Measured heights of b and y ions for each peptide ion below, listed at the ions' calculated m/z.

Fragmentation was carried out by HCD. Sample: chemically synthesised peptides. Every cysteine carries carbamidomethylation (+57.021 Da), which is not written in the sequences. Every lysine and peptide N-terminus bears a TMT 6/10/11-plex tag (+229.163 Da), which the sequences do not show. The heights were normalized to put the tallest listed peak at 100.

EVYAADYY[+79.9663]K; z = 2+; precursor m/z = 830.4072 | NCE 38
- 359.213:100% (b(1))
- 376.276:30% (y(1))
- 458.281:63% (b(2))
- 619.305:15% (y(2))
- 621.345:40% (b(3))
- 692.382:31% (b(4))
- 763.419:16% (b(5))
- 782.369:38% (y(3))
- 878.446:39% (b(6))
- 897.396:13% (y(4))
- 968.433:14% (y(5))
- 1039.470:12% (y(6))
- 1041.509:7% (b(7))
- 1202.533:12% (y(7))
- 1284.539:3% (b(8))
- 1301.602:6% (y(8))

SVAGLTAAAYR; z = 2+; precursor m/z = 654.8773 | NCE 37
- 175.119:100% (y(1))
- 317.202:86% (b(1))
- 338.182:13% (y(2))
- 409.219:11% (y(3))
- 416.271:55% (b(2))
- 480.257:13% (y(4))
- 487.308:44% (b(3))
- 544.329:63% (b(4))
- 551.294:16% (y(5))
- 652.341:25% (y(6))
- 657.413:76% (b(5))
- 758.461:58% (b(6))
- 765.425:12% (y(7))
- 822.447:63% (y(8))
- 829.498:65% (b(7))
- 893.484:99% (y(9))
- 900.535:76% (b(8))
- 971.572:57% (b(9))
- 992.552:59% (y(10))
- 1134.636:29% (b(10))

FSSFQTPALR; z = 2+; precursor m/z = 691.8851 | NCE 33
- 175.119:100% (y(1))
- 288.203:4% (y(2))
- 359.240:3% (y(3))
- 377.239:55% (b(1))
- 456.293:38% (y(4))
- 464.271:21% (b(2))
- 503.769:9% (y(9)^2)
- 551.303:20% (b(3))
- 557.341:16% (y(5))
- 685.399:15% (y(6))
- 698.371:30% (b(4))
- 826.430:51% (b(5))
- 832.468:14% (y(7))
- 919.500:19% (y(8))
- 927.477:71% (b(6))
- 1006.532:63% (y(9))
- 1095.567:28% (b(8))
- 1208.651:19% (b(9))

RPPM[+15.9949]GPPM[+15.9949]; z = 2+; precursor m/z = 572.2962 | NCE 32
- 166.053:11% (y(1))
- 263.106:25% (y(2))
- 360.159:64% (y(3))
- 364.210:16% (b(4)^2)
- 386.271:100% (b(1))
- 392.720:27% (b(5)^2)
- 417.180:34% (y(4))
- 441.247:42% (b(6)^2)
- 489.773:19% (b(7)^2)
- 727.412:16% (b(4))
- 758.321:53% (y(7))
- 784.434:25% (b(5))

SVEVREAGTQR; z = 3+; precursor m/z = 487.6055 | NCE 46
- 175.119:100% (y(1))
- 303.178:10% (y(2))
- 317.202:48% (b(1))
- 400.745:11% (b(5)^2)
- 404.225:4% (y(3))
- 409.217:3% (y(7)^2)
- 416.271:51% (b(2))
- 458.752:27% (y(8)^2)
- 461.247:23% (y(4))
- 465.266:7% (b(6)^2)
- 500.785:3% (b(7)^2)
- 523.273:2% (y(9)^2)
- 529.296:10% (b(8)^2)
- 532.284:33% (y(5))
- 545.313:81% (b(3))
- 572.807:2% (y(10)^2)
- 579.819:2% (b(9)^2)
- 643.849:3% (b(10)^2)
- 661.326:27% (y(6))

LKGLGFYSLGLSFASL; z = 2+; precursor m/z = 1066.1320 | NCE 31
- 219.134:6% (y(2))
- 290.171:2% (y(3))
- 343.254:3% (b(1))
- 437.239:2% (y(4))
- 524.271:3% (y(5))
- 637.356:4% (y(6))
- 662.905:24% (b(8)^2)
- 694.377:7% (y(7))
- 700.512:5% (b(2))
- 719.447:26% (b(9)^2)
- 747.958:74% (b(10)^2)
- 757.534:2% (b(3))
- 804.500:63% (b(11)^2)
- 807.461:3% (y(8))
- 848.016:100% (b(12)^2)
- 870.618:6% (b(4))
- 894.493:1% (y(9))
- 921.550:41% (b(13)^2)
- 927.639:4% (b(5))
- 957.069:59% (b(14)^2)
- 1000.585:26% (b(15)^2)
- 1074.708:10% (b(6))
- 1237.771:12% (b(7))
- 1324.803:15% (b(8))
- 1437.887:19% (b(9))
- 1494.908:12% (b(10))
- 1607.993:8% (b(11))
- 1695.025:4% (b(12))

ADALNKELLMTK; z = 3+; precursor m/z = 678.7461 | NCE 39
- 301.207:26% (b(1))
- 376.276:61% (y(1))
- 416.234:100% (b(2))
- 477.323:55% (y(2))
- 487.271:29% (b(3))
- 536.332:29% (b(6)^2)
- 600.355:32% (b(4))
- 600.853:100% (b(7)^2)
- 608.364:55% (y(3))
- 657.395:74% (b(8)^2)
- 660.920:13% (y(7)^2)
- 713.937:48% (b(9)^2)
- 717.941:19% (y(8)^2)
- 721.448:39% (y(4))
- 774.483:6% (y(9)^2)
- 779.457:16% (b(10)^2)
- 810.002:35% (y(10)^2)
- 829.981:6% (b(11)^2)
- 834.532:23% (y(5))
- 867.515:13% (y(11)^2)
- 963.575:13% (y(6))
- 1200.699:3% (b(7))